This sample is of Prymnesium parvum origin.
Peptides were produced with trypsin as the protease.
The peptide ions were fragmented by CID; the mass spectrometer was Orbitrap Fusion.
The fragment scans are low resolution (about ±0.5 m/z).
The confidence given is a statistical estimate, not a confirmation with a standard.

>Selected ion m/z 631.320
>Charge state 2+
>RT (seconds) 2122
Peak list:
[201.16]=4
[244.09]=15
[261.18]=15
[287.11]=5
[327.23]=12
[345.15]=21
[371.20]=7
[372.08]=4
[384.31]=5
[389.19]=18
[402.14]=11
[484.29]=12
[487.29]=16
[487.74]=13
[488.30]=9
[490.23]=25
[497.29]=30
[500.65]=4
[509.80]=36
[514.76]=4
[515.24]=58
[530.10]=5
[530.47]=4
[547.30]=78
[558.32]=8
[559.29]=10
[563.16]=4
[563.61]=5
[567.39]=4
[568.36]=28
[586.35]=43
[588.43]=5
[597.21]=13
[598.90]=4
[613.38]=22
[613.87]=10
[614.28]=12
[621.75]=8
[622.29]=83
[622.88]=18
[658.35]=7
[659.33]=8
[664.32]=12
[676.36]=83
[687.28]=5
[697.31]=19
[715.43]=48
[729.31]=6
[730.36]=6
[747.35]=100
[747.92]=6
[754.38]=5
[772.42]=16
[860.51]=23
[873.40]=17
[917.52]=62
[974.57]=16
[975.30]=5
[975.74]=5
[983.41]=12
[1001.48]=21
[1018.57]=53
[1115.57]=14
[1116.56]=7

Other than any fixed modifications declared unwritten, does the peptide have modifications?
No, nothing to report.

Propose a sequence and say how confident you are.
SGVTGLAEGTQNK [secure, 99%]

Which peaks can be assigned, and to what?
y7 747.35
y6 676.36
precursor-H2O 2+ 622.29
y5 547.30
y9 917.52
b6 515.24
y10 1018.57
b8 715.43
b7 586.35
y10 2+ 509.80
b6-H2O 497.29
b7-H2O 568.36
y4 490.23
y8 860.51
b4 345.15
b11 1001.48
b8-H2O 697.31
y3 389.19
b10 873.40
b9 772.42
a6 487.29
y2 261.18
b3 244.09
b12 1115.57
b11-H2O 983.41
b4-H2O 327.23
b5 402.14
y11 2+ 559.29
a7 558.32
y6-NH3 659.33
b12 M+1 1116.56
y6-H2O 658.35
y3-H2O 371.20
y7-H2O 729.31
b5-H2O 384.31
b9-H2O 754.38

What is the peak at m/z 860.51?
The signal at m/z 860.51 corresponds to y8, namely the last 8 residues (LAEGTQNK), charge 1+.

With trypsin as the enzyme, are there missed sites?
It has none.